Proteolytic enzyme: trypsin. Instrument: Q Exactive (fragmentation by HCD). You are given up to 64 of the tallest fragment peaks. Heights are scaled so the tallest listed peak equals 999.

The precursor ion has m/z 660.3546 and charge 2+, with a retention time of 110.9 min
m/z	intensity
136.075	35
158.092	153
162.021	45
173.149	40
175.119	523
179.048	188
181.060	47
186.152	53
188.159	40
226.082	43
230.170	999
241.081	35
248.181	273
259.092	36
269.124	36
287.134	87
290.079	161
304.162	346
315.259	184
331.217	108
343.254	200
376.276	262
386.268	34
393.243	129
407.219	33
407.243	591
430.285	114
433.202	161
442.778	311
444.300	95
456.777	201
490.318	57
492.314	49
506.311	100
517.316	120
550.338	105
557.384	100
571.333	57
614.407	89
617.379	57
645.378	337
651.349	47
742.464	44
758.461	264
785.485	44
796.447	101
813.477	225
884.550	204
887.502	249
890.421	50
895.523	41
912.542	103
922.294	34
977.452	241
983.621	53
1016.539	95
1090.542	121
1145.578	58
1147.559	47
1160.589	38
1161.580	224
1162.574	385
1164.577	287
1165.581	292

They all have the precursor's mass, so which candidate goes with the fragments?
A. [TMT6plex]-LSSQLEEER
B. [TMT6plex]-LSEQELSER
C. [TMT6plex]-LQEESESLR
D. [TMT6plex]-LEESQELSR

A: [TMT6plex]-LSSQLEEER.

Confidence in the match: secure, 99%
Fragment matches:
158.092: y1-NH3
175.119: y1
230.170: cleaved tag
287.134: y2-NH3
304.162: y2
315.259: a1
343.254: b1
430.285: b2
433.202: y3
517.316: b3
617.379: a4
645.378: b4
651.349: precursor-H2O^2
758.461: b5
887.502: b6
890.421: y7
977.452: y8
1016.539: b7
1145.578: b8